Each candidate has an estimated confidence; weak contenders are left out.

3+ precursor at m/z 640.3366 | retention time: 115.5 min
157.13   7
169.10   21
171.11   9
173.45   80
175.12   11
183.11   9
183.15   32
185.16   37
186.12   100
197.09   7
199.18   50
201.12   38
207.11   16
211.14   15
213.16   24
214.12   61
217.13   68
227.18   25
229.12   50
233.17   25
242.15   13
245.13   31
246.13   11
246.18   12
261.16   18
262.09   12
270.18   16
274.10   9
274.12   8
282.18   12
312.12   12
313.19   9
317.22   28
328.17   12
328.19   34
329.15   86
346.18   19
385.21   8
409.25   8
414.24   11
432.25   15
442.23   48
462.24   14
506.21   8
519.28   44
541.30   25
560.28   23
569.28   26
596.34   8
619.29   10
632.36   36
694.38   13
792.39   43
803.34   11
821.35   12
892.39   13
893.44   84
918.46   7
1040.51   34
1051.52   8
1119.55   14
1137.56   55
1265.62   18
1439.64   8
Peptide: NVDIVIGAPFTC(cam)LSDAVK
Match confidence: 0.99
Modified residues: carbamidomethylation on C12
Precursor mass error: +0.5 ppm
Share of listed intensity explained: 76%
Backbone bonds with an ion: 14 of 17
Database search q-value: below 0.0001
Protein match: Triosephosphate isomerase (tpiA, Q8RDX7)
Location: 35-52
Protein's organism: Fusobacterium nucleatum
Measured neutral mass: 1917.988 Da
Order not shown by the fragments: N1-V2, G7-A8, V17-K18
Assignments:
157.13   7 <none>
169.10   21 <internal AP>
171.11   9 <internal IG>
173.45   80 <none>
175.12   11 <none>
183.11   9 <internal LS-H2O>
183.15   32 <none>
185.16   37 <internal IV-CO>
186.12   100 <a2>
197.09   7 <b2-NH3>
199.18   50 <none>
201.12   38 <internal LS>
207.11   16 <none>
211.14   15 <none>
213.16   24 <internal IV>
214.12   61 <b2>
217.13   68 <internal PF-CO>
227.18   25 <none>
229.12   50 <internal DI>
233.17   25 <none>
242.15   13 <internal IGA>
245.13   31 <internal PF>
246.13   11 <internal C(cam)L-CO>
246.18   12 <y2>
261.16   18 <none>
262.09   12 <internal TC(cam)>
270.18   16 <internal VIG>
274.10   9 <internal SDA>
274.12   8 <internal C(cam)L>
282.18   12 <none>
312.12   12 <b3-NH3>
313.19   9 <none>
317.22   28 <y3>
328.17   12 <internal PFT-H2O>
328.19   34 <internal VDI>
329.15   86 <b3>
346.18   19 <internal PFT>
385.21   8 <none>
409.25   8 <none>
414.24   11 <y4-H2O>
432.25   15 <y4>
442.23   48 <b4>
462.24   14 <none>
506.21   8 <internal PFTC(cam)>
519.28   44 <y5>
541.30   25 <b5>
560.28   23 <y10-H2O^2>
569.28   26 <y10^2>
596.34   8 <none>
619.29   10 <internal PFTC(cam)L>
632.36   36 <y6>
694.38   13 <b7-NH3>
792.39   43 <y7>
803.34   11 <none>
821.35   12 <none>
892.39   13 <none>
893.44   84 <y8>
918.46   7 <none>
1040.51   34 <y9>
1051.52   8 <none>
1119.55   14 <y10-H2O>
1137.56   55 <y10>
1265.62   18 <y12>
1439.64   8 <none>

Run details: Taxon: Fusobacterium nucleatum subsp. nucleatum ATCC 23726. Conditions of this sample: strain: ATCC 23726; material: cells; genome: NZ_CP028109.1. Enzyme: trypsin. Instrument: Orbitrap Fusion (fragmentation by HCD).